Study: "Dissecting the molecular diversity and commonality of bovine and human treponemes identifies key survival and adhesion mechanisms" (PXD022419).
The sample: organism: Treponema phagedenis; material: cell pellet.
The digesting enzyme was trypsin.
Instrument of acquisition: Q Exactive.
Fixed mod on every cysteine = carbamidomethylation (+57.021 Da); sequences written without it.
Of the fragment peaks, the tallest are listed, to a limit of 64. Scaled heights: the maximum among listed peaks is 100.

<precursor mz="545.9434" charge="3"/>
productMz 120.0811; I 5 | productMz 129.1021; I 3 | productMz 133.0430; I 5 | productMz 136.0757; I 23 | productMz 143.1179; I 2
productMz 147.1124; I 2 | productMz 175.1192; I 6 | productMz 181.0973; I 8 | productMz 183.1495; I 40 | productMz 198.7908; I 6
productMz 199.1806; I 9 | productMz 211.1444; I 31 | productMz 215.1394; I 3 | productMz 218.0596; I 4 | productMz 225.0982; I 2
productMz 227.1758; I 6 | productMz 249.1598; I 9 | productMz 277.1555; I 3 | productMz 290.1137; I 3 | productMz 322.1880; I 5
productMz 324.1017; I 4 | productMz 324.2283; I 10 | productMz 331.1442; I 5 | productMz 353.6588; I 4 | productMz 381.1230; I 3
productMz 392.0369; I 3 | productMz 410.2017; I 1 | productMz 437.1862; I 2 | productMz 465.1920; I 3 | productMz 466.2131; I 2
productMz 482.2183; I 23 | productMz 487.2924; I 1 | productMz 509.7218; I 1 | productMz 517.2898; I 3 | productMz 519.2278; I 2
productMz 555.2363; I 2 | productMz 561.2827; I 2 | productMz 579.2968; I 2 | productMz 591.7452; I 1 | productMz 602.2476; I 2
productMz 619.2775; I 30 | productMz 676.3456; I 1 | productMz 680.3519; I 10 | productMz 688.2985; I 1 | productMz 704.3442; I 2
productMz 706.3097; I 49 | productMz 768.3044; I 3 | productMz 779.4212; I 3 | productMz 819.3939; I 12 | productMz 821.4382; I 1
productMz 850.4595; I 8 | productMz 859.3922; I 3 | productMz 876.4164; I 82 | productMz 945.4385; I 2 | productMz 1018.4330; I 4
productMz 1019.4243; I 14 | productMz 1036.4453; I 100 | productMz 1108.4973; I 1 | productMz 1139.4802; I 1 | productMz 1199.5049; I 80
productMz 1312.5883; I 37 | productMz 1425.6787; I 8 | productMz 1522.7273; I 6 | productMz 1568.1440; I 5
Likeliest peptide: LPLLYCGLSHCFR
Est. probability: 99%
Elemental formula: C74H114N20O18S2
Calculated monoisotopic mass: 1634.8061 Da
Precursor mass error: +1.4 ppm
Intensity explained: 89%
Cleavages seen: 12 of 12
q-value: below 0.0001
Protein match: Serine--tRNA ligase (serS, A0A0B7GRK3)
Precursor neutral mass: 1634.808 Da
Fragment assignments:
productMz 120.0811; I 5; label immonium F | productMz 129.1021; I 3; label ? | productMz 133.0430; I 5; label immonium C(cam) | productMz 136.0757; I 23; label immonium Y | productMz 143.1179; I 2; label ?
productMz 147.1124; I 2; label ? | productMz 175.1192; I 6; label y1 | productMz 181.0973; I 8; label ? | productMz 183.1495; I 40; label a2 | productMz 198.7908; I 6; label ?
productMz 199.1806; I 9; label internal LL-28 | productMz 211.1444; I 31; label b2 | productMz 215.1394; I 3; label ? | productMz 218.0596; I 4; label internal CG | productMz 225.0982; I 2; label internal SH
productMz 227.1758; I 6; label internal LL | productMz 249.1598; I 9; label internal LY-28 | productMz 277.1555; I 3; label internal LY | productMz 290.1137; I 3; label ? | productMz 322.1880; I 5; label y2
productMz 324.1017; I 4; label internal YC | productMz 324.2283; I 10; label b3 | productMz 331.1442; I 5; label internal CGL | productMz 353.6588; I 4; label y5^2 | productMz 381.1230; I 3; label internal YCG
productMz 392.0369; I 3; label ? | productMz 410.2017; I 1; label y6^2 | productMz 437.1862; I 2; label internal LYC | productMz 465.1920; I 3; label y3-17 | productMz 466.2131; I 2; label ?
productMz 482.2183; I 23; label y3 | productMz 487.2924; I 1; label internal PLLY | productMz 509.7218; I 1; label y8-18^2 | productMz 517.2898; I 3; label ? | productMz 519.2278; I 2; label ?
productMz 555.2363; I 2; label ? | productMz 561.2827; I 2; label ? | productMz 579.2968; I 2; label ? | productMz 591.7452; I 1; label y9-17^2 | productMz 602.2476; I 2; label y4-17
productMz 619.2775; I 30; label y4 | productMz 676.3456; I 1; label ? | productMz 680.3519; I 10; label ? | productMz 688.2985; I 1; label y5-18 | productMz 704.3442; I 2; label y11-18^2
productMz 706.3097; I 49; label y5 | productMz 768.3044; I 3; label ? | productMz 779.4212; I 3; label ? | productMz 819.3939; I 12; label y6 | productMz 821.4382; I 1; label ?
productMz 850.4595; I 8; label ? | productMz 859.3922; I 3; label y7-17 | productMz 876.4164; I 82; label y7 | productMz 945.4385; I 2; label ? | productMz 1018.4330; I 4; label y8-18
productMz 1019.4243; I 14; label y8-17 | productMz 1036.4453; I 100; label y8 | productMz 1108.4973; I 1; label ? | productMz 1139.4802; I 1; label ? | productMz 1199.5049; I 80; label y9
productMz 1312.5883; I 37; label y10 | productMz 1425.6787; I 8; label y11 | productMz 1522.7273; I 6; label y12 | productMz 1568.1440; I 5; label ?